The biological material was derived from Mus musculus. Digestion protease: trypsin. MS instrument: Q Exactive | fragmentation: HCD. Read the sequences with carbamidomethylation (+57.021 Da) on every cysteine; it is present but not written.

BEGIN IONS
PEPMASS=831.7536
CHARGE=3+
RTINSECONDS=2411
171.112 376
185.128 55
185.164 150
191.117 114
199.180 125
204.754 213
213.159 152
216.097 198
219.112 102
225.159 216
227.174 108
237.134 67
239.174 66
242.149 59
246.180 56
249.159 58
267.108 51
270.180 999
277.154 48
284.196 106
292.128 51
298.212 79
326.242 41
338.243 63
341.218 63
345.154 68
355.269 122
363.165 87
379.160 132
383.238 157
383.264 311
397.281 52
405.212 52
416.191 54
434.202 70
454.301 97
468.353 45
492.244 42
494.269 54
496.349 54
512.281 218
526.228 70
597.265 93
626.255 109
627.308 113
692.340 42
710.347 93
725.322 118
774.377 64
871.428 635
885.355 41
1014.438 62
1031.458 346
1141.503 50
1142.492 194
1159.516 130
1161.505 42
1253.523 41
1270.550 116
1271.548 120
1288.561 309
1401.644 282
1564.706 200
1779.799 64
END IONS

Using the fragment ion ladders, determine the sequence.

The precursor at m/z 831.7536, charge 3+, has a neutral mass of 2492.239 Da.

For the y series, read from the C-terminus and start from water plus a proton (19.018):
y2 246.180: +227.162 = possibly K + V
y3 383.238: +137.058 = H
y4 512.281: +129.043 = E
y5 627.308: +115.027 = D
y6 774.377: +147.069 = F
y7 871.428: +97.051 = P
y8 1031.458: +160.030 = C(+57.02)
y9 1159.516: +128.058 = Q
y10 1288.561: +129.045 = tentatively E
y11 1401.644: +113.083 = L/I
y12 1564.706: +163.062 = Y
y14 1779.799: +215.093 = possibly N + T, or Q + S
Subtract the last y ion from the whole peptide (MH+): 713.45 = a gap, not read here

The b series goes from the N-terminus, and its starting value is a proton (1.007):
b2 171.112: +170.105 = possibly A + V, or G + L/I
b3 270.180: +99.068 = V
b4 383.264: +113.084 = L/I
b5 496.349: +113.085 = L/I

b 496.349 plus y 1779.799 differs from the neutral mass plus two protons by 218.11 = possibly A + F

Result: (170.105 Da)VLL(218.11 Da)(215.093 Da)YL(129.045 Da)QCPFDEH(227.162 Da), incomplete where a mass is shown. Read L as L or I.

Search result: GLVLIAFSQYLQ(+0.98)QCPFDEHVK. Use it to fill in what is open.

Gap 170.105 -> GL (170.106)
Gap 218.11 -> AF (218.106)
Gap 215.093 -> SQ (215.091)
Gap 129.045 -> Q(+0.98) (129.043)
Gap 227.162 -> VK (227.163)
Its calculated mass is 2492.241 Da, and the precursor gives 2492.239.

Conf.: secure
Peaks accounted for:
171.112,b2
185.128,internal IA
185.164,internal LV-CO
191.117,internal AF-CO
199.180,internal LI-CO
213.159,internal LV
216.097,internal SQ
219.112,internal AF
227.174,internal LI
237.134,internal HV
246.180,y2
249.159,internal YL-CO
267.108,internal EH
270.180,b3
277.154,internal YL
292.128,internal QY
298.212,internal LIA
326.242,internal LVL
345.154,internal FSQ-H2O
355.269,a4
363.165,internal FSQ
379.160,internal SQY
383.238,y3
383.264,b4
397.281,internal VLIA
405.212,internal QYL
434.202,internal AFSQ
468.353,a5
492.244,internal SQYL
494.269,y4-H2O
496.349,b5
512.281,y4
526.228,internal FSQY
626.255,internal PFDEH
627.308,y5
725.322,internal PFDEHV
774.377,y6
871.428,y7
1014.438,y8-NH3
1031.458,y8
1141.503,y9-H2O
1142.492,y9-NH3
1159.516,y9
1270.550,y10-H2O
1271.548,y10-H2O+i
1288.561,y10
1401.644,y11
1564.706,y12
1779.799,y14